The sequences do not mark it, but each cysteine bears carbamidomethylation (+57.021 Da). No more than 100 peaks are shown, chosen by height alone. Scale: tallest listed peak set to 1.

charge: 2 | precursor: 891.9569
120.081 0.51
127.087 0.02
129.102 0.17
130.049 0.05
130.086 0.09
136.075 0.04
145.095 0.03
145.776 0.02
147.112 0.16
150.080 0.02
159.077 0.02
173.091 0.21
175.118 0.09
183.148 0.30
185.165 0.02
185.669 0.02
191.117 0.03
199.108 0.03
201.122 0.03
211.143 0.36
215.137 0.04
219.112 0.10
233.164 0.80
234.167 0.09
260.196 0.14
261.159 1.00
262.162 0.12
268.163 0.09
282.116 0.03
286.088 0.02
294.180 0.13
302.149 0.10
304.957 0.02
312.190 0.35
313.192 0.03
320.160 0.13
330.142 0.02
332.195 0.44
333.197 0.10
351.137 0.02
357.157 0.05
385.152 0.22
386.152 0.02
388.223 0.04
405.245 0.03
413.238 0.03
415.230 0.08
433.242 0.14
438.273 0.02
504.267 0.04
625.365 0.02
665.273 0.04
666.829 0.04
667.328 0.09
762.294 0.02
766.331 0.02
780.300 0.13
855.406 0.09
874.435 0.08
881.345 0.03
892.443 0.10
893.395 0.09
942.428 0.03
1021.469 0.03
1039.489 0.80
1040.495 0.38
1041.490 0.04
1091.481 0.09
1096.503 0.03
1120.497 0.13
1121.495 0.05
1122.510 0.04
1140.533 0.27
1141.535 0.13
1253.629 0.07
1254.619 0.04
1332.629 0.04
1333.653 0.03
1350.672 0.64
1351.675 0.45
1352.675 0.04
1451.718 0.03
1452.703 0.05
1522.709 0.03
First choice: LFATPLTPSSTYEDLK - 99%
Mods: none; Molecular formula: C82H127N17O27; Theoretical neutral mass: 1781.9087 Da; Explained intensity: 83%; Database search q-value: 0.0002; Source protein: LEK1 (Cenpf, Q155P7); Residues: 148-163; Order not fixed by the main ion series: L1-F2, S10-T11, E13-D14
Fragment matches: 120.081 (immonium F); 129.102 (y1-H2O); 130.086 (y1-NH3); 136.075 (immonium Y); 145.095 (AT-CO internal); 147.112 (y1); 173.091 (AT internal); 183.148 (PL-CO internal); 191.117 (FA-CO internal); 199.108 (TP internal); 211.143 (PL internal); 215.137 (LT internal); 219.112 (FA internal); 233.164 (a2); 234.167 (a2 M+1); 260.196 (y2); 261.159 (b2); 262.162 (b2 M+1); 294.180 (TPL-H2O internal); 302.149 (FAT-H2O internal); 312.190 (TPL internal); 313.192 (TPL internal M+1); 320.160 (FAT internal); 332.195 (b3); 333.197 (b3 M+1); 405.245 (a4); 413.238 (TPLT internal); 415.230 (b4-H2O); 433.242 (b4); 504.267 (y4); 625.365 (b6-H2O); 665.273 (PSSTYE internal); 666.829 (y12-H2O(2+)); 667.328 (y5); 855.406 (y7); 942.428 (y8); 1039.489 (y9); 1040.495 (y9 M+1); 1041.490 (y9 M+2); 1140.533 (y10); 1141.535 (y10 M+1); 1253.629 (y11); 1333.653 (y12-NH3); 1350.672 (y12); 1351.675 (y12 M+1); 1352.675 (y12 M+2); 1451.718 (y13)

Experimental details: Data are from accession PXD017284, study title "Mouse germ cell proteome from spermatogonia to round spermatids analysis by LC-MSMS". Biological source: Mus musculus. Sample details: material: male germ cells; fraction: fraction 3. enzyme=trypsin. Measured on Q Exactive HF (HCD).